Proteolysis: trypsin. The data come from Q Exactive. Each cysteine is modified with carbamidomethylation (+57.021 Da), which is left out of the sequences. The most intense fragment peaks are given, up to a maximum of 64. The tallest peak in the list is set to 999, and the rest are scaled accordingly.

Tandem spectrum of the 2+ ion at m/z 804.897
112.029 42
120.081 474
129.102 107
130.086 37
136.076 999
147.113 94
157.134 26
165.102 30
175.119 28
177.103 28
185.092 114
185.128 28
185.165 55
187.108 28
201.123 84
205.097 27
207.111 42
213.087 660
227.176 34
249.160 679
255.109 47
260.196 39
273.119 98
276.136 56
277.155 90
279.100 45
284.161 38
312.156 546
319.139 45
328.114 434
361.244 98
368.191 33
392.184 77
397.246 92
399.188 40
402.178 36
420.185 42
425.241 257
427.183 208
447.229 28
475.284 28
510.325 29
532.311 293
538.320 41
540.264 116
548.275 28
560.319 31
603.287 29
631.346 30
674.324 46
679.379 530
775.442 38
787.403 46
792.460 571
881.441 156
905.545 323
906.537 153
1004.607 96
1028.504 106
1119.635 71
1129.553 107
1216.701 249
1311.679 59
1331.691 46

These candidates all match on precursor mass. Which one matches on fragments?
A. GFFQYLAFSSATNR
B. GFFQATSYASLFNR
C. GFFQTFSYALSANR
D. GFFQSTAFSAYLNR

The answer is C. Matched b and y fragment ions: 4 for A, 3 for B, 8 for C and 3 for D.

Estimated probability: 98%
Fragment matches: imm F = 120.081, imm Y = 136.076, y1 = 175.119, a2 = 177.103, b2 = 205.097, int. SAN-H2O = 255.109, int. SAN = 273.119, y4 = 447.229, y5 = 560.319, y6 = 631.346, y8 = 881.441, y9 = 1028.504, y10 = 1129.553